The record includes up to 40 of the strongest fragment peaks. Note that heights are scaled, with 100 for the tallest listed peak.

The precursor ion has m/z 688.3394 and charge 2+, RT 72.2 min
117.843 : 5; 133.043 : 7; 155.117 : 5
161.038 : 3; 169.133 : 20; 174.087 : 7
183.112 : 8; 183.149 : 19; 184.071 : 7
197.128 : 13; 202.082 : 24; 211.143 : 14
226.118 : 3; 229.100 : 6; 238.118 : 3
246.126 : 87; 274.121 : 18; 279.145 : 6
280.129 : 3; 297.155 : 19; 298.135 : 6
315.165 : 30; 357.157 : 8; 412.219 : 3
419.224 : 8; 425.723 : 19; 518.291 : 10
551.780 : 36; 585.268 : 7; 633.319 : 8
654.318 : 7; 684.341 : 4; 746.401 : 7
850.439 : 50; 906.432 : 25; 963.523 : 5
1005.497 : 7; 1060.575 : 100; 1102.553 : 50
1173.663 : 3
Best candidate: C(+57.02)LPVC(+57.02)IDVGTNK
How sure: 99%
Lower-ranked matches: none found
Mass error: +0.5 ppm | Cleavages seen: 7 of 11 | Order not fixed by the main ion series: C1-L2, G9-K12
Labelled peaks: y4 at 419.224; y5 at 518.291; y6 at 633.319; y7 at 746.401; y8 at 906.432; y9 at 1005.497; y10 at 1102.553; y10(2+) at 551.780; b2 at 274.121; a1 at 133.043; a2 at 246.126; PVC(+57.02) internal at 357.157; PVC(+57.02)ID internal at 585.268; PVC(+57.02)IDV internal at 684.341
Probable co-eluting peptide: NSLPLPVYQSTR (2+, m/z 687.87): b2 at 202.082; b3 at 315.165; b4 at 412.219; y5 at 654.318; y7 at 850.439; y8 at 963.523; y9 at 1060.575; y10 at 1173.663

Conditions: The sample comes from Marchantia polymorpha. Experimental condition: run type: fraction series; material: thallus with rhizoids; pooled conditions: Tak-1, Tak-2, Mpfer-1, Mpmri-1; extract: strong cation exchange fractionation; fraction: SCX fraction 5. Digested with trypsin. Which instrument and fragmentation? Q Exactive Plus and HCD.